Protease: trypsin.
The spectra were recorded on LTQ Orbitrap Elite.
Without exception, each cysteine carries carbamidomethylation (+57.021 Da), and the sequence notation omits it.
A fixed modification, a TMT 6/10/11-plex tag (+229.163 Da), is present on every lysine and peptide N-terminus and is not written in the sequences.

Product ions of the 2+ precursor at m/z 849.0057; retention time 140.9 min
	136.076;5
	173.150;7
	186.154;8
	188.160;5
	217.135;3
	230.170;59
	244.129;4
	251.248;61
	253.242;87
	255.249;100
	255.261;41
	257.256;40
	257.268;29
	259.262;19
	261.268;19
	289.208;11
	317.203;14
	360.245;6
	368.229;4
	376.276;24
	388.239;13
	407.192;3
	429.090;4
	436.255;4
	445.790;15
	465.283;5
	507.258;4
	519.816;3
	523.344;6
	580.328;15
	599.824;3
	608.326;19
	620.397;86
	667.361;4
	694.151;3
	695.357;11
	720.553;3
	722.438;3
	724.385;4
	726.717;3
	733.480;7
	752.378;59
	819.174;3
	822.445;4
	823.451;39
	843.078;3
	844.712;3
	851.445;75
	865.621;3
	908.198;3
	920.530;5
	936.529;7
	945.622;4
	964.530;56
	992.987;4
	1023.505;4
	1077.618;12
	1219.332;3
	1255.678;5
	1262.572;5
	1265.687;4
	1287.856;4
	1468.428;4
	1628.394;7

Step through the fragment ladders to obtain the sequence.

The 2+ precursor ion, m/z 849.0057, has neutral mass 1695.997 Da.

Series: y; read from: C-terminus; start: water plus a proton (19.018):
y1 376.276: +357.258 = K(+229.16)
y2 523.344: +147.068 = F
y3 620.397: +97.053 = P
y4 733.480: +113.083 = L/I
Between the last y ion and the whole peptide (MH+): 963.52 = a gap (residues unknown)

Stepping through the b ions from the N-terminus, beginning from a proton (1.007):
b1 317.203: +316.196 = S with the terminal +229.16
b2 388.239: +71.036 = A
b4 608.326: +220.087 = a gap that could be G + Y
b5 695.357: +87.031 = S
b6 752.378: +57.021 = G
b7 851.445: +99.067 = V
b8 964.530: +113.085 = L/I
b9 1077.618: +113.088 = L/I
Whole peptide (MH+, less water) minus the last b ion: 601.38 = a gap (residues unknown)

Putting the steps together: SA<gap 220.087>SGVLLPFK. This is not a full sequence. Leu and Ile weigh the same, so both are written L.

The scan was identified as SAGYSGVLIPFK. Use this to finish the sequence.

- GY: calculated 220.085, observed 220.087
Total: 1695.997 Da calculated, 1695.997 Da from the precursor.

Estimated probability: 99%
Peak assignments: 136.08 -> immonium Y, 230.17 -> intact tag, 244.13 -> SGV internal, 289.21 -> a1, 317.20 -> b1, 360.25 -> a2, 376.28 -> y1, 388.24 -> b2, 407.19 -> YSGV internal, 523.34 -> y2, 580.33 -> a4, 608.33 -> b4, 620.40 -> y3, 667.36 -> a5, 695.36 -> b5, 724.39 -> a6, 733.48 -> y4, 752.38 -> b6, 823.45 -> a7, 851.45 -> b7, 936.53 -> a8, 964.53 -> b8, 1077.62 -> b9